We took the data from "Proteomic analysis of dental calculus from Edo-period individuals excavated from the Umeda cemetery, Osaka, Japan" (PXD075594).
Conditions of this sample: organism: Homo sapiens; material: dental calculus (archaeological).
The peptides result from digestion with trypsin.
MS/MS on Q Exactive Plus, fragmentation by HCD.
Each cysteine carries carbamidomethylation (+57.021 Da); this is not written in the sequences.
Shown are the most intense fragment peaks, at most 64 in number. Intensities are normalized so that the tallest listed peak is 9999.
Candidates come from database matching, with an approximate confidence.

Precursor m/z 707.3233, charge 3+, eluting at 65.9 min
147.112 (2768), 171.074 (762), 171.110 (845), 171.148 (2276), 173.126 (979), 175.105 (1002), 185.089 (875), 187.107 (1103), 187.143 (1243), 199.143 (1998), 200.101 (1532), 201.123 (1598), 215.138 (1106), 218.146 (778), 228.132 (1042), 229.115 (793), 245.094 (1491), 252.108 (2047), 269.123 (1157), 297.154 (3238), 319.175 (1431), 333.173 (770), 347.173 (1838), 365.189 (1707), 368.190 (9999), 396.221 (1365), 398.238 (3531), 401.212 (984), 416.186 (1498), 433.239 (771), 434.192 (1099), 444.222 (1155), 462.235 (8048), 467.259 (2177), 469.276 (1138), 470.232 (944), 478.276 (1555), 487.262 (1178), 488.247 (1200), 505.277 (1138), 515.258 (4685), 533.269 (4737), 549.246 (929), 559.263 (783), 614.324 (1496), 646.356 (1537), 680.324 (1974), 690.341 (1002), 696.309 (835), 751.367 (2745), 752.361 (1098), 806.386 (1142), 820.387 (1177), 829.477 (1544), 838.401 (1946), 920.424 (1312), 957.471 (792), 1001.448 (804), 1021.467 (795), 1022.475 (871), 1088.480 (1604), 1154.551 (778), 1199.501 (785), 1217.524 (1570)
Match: HNIISN[+0.9840]ASCTTNCLAP[+15.9949]MAK (confidence 75%) / HNIISN[+0.9840]ASCTTNCLAPM[+15.9949]AK (confidence 25%)
Same sequence; the site is what is uncertain.
Measured neutral mass: 2118.948 Da
Marked peaks (first sequence): {"y1": 147.112, "y2": 218.146, "y4": 462.235, "y5": 533.269, "y6": 646.356, "y7": 806.386, "y8": 920.424, "y9": 1021.467, "b2": 252.108, "b3": 365.189, "b4": 478.276, "b6": 680.324, "b7": 751.367, "b8": 838.401, "y2-NH3": 201.123, "y4-H2O": 444.222, "b8-H2O": 820.387, "y9 isotope": 1022.475}